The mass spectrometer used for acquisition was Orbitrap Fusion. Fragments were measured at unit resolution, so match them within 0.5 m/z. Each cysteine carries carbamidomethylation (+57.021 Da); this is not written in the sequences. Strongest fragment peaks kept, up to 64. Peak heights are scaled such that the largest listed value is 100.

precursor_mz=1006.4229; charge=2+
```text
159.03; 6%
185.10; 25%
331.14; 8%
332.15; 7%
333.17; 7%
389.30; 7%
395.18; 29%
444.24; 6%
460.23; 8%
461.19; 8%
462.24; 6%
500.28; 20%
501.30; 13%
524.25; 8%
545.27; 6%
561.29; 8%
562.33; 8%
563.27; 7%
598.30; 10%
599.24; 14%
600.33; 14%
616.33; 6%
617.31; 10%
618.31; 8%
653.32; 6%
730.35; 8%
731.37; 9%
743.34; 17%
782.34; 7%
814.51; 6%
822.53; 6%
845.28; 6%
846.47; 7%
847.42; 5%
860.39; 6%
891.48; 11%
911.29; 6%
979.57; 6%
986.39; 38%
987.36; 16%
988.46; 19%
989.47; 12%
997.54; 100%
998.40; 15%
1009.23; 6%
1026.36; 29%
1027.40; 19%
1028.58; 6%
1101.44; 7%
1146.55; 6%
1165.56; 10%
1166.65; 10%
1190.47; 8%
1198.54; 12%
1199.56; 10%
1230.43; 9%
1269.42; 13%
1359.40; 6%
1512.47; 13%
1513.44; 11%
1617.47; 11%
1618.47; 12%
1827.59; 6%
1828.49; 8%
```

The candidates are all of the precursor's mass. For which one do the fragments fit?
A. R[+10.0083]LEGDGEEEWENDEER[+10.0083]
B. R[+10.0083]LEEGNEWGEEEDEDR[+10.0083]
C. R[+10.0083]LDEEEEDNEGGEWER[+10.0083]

C
Matching the b and y ions to the spectrum gives 3 for A, 3 for B and 17 for C.

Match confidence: 0.99
Assigned peaks: 185.10 (y1) | 500.28 (y3) | 743.34 (y6) | 986.39 (y8) | 1101.44 (y9) | 1230.43 (y10) | 1359.40 (y11) | 1617.47 (y13) | 395.18 (b3) | 524.25 (b4) | 653.32 (b5) | 782.34 (b6) | 911.29 (b7) | 1026.36 (b8) | 1269.42 (b10) | 1512.47 (b13) | 1009.23 (b8-NH3) | 997.54 (precursor-H2O^2) | 159.03 (immonium W) | 987.36 (y8 isotope) | 1027.40 (b8 isotope) | 1513.44 (b13 isotope) | 1618.47 (y13 isotope)